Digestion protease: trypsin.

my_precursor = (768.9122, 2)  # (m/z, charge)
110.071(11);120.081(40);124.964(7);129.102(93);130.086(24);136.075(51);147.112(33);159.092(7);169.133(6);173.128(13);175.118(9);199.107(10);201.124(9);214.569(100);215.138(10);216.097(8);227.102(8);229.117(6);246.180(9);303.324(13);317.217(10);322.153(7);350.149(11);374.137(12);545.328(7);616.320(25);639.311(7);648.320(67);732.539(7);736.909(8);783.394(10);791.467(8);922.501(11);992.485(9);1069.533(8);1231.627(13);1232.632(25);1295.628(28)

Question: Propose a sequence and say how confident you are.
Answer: KLPEM(+15.99)MFVIDAVK
P(correct): 0.90
Alternatives: KLPEMM(+15.99)FVIDAVK (prob. 0.10)

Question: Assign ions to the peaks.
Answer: y_1+ = 147.112, y_2+ = 246.180, y_3+ = 317.217, y_5+ = 545.328, y_7+ = 791.467, y_8+ = 922.501, y_9+ = 1069.533, y_11+ = 1295.628, y_11++ = 648.320, b_8+ = 992.485, y_1-H2O+ = 129.102, y_1-NH3+ = 130.086, y_11-CH4SO+ = 1231.627, y_11-CH4SO++ = 616.320, y_11-H2O++ = 639.311, prec-CH4SO++ = 736.909, int(PEM(+15.99)) = 374.137, imm(F) = 120.081

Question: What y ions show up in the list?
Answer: y1, y2, y3, y5, y7, y8, y9 and y11.

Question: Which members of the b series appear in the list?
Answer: b8.